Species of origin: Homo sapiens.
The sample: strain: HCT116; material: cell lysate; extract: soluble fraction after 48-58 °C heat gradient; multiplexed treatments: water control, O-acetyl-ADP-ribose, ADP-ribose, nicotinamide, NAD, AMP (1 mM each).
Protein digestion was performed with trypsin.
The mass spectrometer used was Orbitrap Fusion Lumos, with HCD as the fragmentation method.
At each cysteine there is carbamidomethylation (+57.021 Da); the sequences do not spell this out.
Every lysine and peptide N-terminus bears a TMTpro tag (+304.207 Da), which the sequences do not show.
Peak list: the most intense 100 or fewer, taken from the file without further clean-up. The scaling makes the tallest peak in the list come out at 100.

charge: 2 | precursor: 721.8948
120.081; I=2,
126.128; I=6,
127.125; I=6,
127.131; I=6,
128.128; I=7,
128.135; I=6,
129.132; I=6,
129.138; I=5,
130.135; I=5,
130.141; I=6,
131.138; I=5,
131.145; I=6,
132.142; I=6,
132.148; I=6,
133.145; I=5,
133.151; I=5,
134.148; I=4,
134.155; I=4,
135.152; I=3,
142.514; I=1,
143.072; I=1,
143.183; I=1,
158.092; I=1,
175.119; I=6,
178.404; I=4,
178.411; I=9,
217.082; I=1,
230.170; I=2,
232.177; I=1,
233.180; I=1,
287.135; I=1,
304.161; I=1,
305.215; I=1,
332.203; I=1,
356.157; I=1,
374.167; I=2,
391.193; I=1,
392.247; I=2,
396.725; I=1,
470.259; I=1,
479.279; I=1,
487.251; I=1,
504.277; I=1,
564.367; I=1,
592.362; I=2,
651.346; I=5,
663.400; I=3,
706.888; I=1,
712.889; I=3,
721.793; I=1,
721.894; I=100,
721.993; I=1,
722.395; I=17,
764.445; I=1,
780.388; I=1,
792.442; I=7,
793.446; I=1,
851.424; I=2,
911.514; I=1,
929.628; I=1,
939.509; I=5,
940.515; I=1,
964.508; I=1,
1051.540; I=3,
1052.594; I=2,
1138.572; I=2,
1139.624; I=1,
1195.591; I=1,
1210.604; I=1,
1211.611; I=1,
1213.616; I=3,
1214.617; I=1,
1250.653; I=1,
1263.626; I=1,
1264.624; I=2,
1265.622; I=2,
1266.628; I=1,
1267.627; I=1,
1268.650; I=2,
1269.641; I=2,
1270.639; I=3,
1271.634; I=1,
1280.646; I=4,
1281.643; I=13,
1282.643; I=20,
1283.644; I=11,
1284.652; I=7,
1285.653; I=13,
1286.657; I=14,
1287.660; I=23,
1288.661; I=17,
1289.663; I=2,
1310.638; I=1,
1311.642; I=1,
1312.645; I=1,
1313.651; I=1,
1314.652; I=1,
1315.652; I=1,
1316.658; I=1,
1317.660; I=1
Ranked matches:
1) SSLAEFISER (almost certain)
Calculated mass: 1441.7737 Da | Backbone bonds with an ion: 9 of 9 | Measured neutral mass: 1441.775 Da
Matched peaks: 120.081 Imm-F | 126.128 reporter | 127.125 reporter | 127.131 reporter | 128.128 reporter | 128.135 reporter | 129.132 reporter | 129.138 reporter | 130.135 reporter | 130.141 reporter | 131.138 reporter | 131.145 reporter | 132.142 reporter | 132.148 reporter | 133.145 reporter | 133.151 reporter | 134.148 reporter | 134.155 reporter | 135.152 reporter | 158.092 y1-NH3 | 175.119 y1 | 287.135 y2-NH3 | 304.161 y2 | 305.215 intact tag | 374.167 y3-NH3 | 391.193 y3 | 392.247 b1 | 479.279 b2 | 487.251 y4-NH3 | 504.277 y4 | 564.367 a3 | 592.362 b3 | 651.346 y5 | 663.400 b4 | 712.889 prec-H2O²⁺ | 721.894 prec²⁺ | 722.395 prec²⁺ 13C | 764.445 a5 | 780.388 y6 | 792.442 b5 | 793.446 b5 13C | 851.424 y7 | 911.514 a6 | 939.509 b6 | 940.515 b6 13C | 964.508 y8 | 1051.540 y9 | 1052.594 b7 | 1139.624 b8 | 1250.653 b9-H2O